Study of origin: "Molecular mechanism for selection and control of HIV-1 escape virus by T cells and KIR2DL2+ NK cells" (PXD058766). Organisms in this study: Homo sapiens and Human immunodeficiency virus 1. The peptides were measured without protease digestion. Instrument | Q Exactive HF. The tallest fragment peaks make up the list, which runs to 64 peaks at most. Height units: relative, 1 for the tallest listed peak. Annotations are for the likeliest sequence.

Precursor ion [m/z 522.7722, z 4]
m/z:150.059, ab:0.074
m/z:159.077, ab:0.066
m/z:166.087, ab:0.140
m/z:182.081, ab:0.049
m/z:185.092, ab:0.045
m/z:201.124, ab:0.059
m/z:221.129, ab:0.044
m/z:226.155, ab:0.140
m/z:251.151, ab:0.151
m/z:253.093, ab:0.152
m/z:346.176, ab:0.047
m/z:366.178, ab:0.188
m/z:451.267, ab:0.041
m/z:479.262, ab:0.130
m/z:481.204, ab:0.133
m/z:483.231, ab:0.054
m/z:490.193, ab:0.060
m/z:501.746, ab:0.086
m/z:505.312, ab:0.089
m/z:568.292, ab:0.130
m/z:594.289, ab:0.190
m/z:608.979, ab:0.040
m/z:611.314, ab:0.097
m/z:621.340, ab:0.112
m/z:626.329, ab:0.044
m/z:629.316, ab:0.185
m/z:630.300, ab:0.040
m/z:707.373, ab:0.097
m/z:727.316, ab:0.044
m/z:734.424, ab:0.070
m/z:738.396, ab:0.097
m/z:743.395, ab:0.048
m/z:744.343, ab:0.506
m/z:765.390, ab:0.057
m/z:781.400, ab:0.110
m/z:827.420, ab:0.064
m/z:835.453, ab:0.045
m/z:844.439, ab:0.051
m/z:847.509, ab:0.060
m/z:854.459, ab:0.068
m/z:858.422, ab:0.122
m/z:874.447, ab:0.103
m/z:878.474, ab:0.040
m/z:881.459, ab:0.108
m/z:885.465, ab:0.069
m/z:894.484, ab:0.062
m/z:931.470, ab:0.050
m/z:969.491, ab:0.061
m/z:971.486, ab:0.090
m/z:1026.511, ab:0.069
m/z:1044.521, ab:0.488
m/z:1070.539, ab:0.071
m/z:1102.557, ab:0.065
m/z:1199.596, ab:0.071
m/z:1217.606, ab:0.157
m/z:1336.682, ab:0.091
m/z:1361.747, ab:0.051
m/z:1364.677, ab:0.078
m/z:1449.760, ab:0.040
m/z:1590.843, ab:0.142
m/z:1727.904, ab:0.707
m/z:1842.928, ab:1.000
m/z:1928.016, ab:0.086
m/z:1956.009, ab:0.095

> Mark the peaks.
185.092 → a2
226.155 → internal-PK
251.151 → internal-LH
253.093 → internal-HD
366.178 → internal-LHD
479.262 → internal-ILHD
481.204 → y4-NH3
483.231 → b4
594.289 → y5-NH3
611.314 → y5
621.340 → internal-PKTFF
629.316 → internal-PNRFN
630.300 → b5
707.373 → y6-NH3
727.316 → b6-NH3
734.424 → internal-PKTFFI
744.343 → b6
969.491 → b8
1070.539 → b9
1102.557 → y9-NH3
1199.596 → b10-H2O
1217.606 → b10
1336.682 → a11
1364.677 → b11
1590.843 → b13
1727.904 → b14
1842.928 → b15
1928.016 → a16
1956.009 → b16

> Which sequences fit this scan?
1. DPNRFNPKTFFILHDIN (prob. 99%)
Apparently also in the isolation window: SAFPHLQLM (2+), giving y1 150.059, b2 159.077, y6 738.396, b7 781.400, y7 885.465, b8 894.484